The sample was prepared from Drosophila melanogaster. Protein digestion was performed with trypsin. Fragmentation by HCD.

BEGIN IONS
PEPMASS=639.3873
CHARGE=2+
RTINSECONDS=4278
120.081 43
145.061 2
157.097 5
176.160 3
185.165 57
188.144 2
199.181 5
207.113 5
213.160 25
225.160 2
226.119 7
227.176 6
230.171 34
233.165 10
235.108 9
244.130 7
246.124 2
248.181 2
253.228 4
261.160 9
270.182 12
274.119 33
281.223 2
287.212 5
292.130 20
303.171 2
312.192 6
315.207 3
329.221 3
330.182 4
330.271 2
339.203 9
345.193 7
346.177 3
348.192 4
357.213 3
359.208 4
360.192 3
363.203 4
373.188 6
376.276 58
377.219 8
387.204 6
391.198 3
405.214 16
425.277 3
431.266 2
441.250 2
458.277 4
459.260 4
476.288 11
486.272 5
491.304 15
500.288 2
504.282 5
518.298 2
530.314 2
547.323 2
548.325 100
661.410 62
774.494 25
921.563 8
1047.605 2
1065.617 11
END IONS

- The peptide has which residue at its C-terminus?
  K, that is, lysine.

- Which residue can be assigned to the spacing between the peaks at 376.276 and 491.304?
  Peak-to-peak difference 115.028; matches aspartate (D), residue mass 115.027.

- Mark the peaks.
  376.276 y1+ +K(tmt); 491.304 y2+ +D; 548.325 y3+ +G; 661.410 y4+ +I; 774.494 y5+ +L; 921.563 y6+ +F; 1065.617 y8+ +GS; 213.160 b2+ +IV; 270.182 b3+ +G; 357.213 b4+ +S; 504.282 b5+ +F; 530.314 y3-H2O+; 1047.605 y8-H2O+; 339.203 b4-H2O+; 486.272 b5-H2O+; 185.165 a2+; 329.221 a4+; 476.288 a5+; 145.061 int. GS; 157.097 int. VG; 199.181 int. LI-CO; 207.113 int. SF-CO; 226.119 int. VGS-H2O; 227.176 int. LI; 233.165 int. FL-CO; 235.108 int. SF; 244.130 int. VGS; 261.160 int. FL; 274.119 int. GSF-H2O; 292.130 int. GSF; 330.182 int. SFL-H2O; 348.192 int. SFL; 391.198 int. VGSF; 405.214 int. GSFL; 431.266 int. FLIG; 120.081 imm(F); 230.171 cleaved tag

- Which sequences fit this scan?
  IVGSFLIGDK(tmt), probability 99%